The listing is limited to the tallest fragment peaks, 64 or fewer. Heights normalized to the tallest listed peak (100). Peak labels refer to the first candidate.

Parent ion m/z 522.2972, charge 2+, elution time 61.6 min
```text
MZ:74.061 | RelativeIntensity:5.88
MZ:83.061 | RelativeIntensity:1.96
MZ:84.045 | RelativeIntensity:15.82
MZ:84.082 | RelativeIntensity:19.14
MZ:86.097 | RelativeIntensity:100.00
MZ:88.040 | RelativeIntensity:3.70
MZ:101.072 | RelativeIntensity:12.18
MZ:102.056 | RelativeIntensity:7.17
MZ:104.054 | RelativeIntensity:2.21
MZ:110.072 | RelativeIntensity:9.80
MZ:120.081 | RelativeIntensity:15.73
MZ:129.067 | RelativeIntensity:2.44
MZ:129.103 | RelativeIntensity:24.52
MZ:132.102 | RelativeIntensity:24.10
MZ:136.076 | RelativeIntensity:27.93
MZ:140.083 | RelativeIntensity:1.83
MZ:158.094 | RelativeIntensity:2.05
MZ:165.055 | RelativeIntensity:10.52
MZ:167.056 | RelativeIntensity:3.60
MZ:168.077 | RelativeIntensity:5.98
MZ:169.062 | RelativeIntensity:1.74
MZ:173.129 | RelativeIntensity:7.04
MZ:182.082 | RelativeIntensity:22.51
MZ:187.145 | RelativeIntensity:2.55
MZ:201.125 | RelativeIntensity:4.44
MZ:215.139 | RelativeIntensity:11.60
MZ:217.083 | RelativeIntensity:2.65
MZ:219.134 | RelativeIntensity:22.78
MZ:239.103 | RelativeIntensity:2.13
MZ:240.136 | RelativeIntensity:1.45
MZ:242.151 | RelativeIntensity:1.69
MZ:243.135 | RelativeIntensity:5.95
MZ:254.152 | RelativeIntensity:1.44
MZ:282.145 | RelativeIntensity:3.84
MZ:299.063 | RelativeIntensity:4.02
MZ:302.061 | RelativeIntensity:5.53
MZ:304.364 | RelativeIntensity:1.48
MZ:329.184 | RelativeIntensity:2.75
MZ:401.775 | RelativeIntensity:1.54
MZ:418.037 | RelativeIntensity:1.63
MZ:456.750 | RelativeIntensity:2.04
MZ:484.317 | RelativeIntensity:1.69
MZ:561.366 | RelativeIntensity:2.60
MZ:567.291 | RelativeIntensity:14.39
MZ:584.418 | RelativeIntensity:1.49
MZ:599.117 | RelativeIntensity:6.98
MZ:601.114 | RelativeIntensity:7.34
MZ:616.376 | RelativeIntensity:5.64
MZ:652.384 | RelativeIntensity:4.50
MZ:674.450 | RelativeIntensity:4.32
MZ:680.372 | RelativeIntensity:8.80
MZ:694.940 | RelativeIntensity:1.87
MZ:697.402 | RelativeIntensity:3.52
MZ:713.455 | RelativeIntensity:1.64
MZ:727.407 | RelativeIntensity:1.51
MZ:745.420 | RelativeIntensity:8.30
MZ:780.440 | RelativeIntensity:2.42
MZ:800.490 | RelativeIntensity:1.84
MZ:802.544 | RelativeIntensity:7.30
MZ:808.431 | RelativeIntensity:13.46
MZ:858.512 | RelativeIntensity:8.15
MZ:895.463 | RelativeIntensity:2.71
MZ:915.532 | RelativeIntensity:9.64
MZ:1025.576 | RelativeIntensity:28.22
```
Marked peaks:
132.102  y1
219.134  y2
616.376  y5
745.420  y6
858.512  y7
915.532  y8
697.402  b6
456.750  b8(2+)
201.125  y2-H2O
329.184  y3-H2O
727.407  y6-H2O
168.077  b2-H2O
169.062  b2-NH3
282.145  b3-NH3
567.291  b5-NH3
680.372  b6-NH3
808.431  b7-NH3
895.463  b8-NH3
101.072  a1
158.094  a2
215.139  int LE-CO
242.151  int LQ
243.135  int LE
84.045  imm E-H2O
86.097  imm L/I
102.056  imm E
Peptide call: QGLERLQSL
Confidence in the match: 0.99
Modifications: none | Chemical formula: C44H78N14O15 | Error: +2.6 ppm | Intensity explained: 54% | Bonds covered: 7 of 8 | Protein match: Reticulon-4 receptor-like 2 (RTN4RL2, Q86UN3) | Precursor neutral mass: 1042.580 Da

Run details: organism=Homo sapiens. Sample details: extract: MHC class I immunoprecipitated peptides. The peptides were analyzed without enzymatic digestion. Mass spectrometer: orbitrap.